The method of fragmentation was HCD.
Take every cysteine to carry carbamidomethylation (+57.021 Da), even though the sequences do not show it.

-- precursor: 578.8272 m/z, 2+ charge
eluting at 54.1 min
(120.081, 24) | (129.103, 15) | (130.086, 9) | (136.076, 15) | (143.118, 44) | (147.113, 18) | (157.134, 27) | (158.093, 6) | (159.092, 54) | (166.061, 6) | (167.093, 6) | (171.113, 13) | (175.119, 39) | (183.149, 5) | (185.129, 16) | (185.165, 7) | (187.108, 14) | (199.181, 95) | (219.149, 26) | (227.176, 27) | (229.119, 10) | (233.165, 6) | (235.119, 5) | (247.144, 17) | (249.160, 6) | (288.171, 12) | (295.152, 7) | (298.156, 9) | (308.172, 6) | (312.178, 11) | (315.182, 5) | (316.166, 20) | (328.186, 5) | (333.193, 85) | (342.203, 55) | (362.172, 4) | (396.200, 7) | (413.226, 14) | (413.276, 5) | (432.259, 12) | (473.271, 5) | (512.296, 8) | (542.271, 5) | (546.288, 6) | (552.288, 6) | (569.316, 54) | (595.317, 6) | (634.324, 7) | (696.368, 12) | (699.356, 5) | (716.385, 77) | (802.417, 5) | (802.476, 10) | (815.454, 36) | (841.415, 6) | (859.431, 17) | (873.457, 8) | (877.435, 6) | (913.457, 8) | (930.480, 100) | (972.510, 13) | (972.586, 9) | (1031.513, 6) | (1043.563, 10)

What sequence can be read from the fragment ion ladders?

Precursor m/z 578.8272 at 2+ works out to 1155.640 Da neutral mass.

y series, read from the C-terminus, beginning at water plus a proton (19.018):
y1 175.119: +156.101 = R
y2 312.178: +137.059 = H
y3 413.226: +101.048 = T
y4 512.296: +99.070 = V
y5 569.316: +57.020 = G
y6 716.385: +147.069 = F
y7 815.454: +99.069 = V
y8 930.480: +115.026 = D
y9 1043.563: +113.083 = L/I
The whole peptide (MH+) lies 113.08 above the last y ion, matching L/I

In the b series, reading runs from the N-terminus and begins at a proton (1.007):
b2 227.176: +226.169 = a mass that would fit L/I + L/I
b3 342.203: +115.027 = D

IIDVFGVTHR is the matched peptide, and its calculated mass is 1155.640 Da. These steps cannot tell L from I.

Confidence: 99%
Assigned peaks: 175.119: y1, 312.178: y2, 413.226: y3, 512.296: y4, 569.316: y5, 716.385: y6, 815.454: y7, 930.480: y8, 1043.563: y9, 227.176: b2, 342.203: b3, 158.093: y1-NH3, 295.152: y2-NH3, 396.200: y3-NH3, 552.288: y5-NH3, 699.356: y6-NH3, 913.457: y8-NH3, 199.181: a2, 219.149: VF-CO internal, 229.119: ID internal, 247.144: VF internal, 328.186: IDV internal, 362.172: DVF internal, 120.081: Imm-F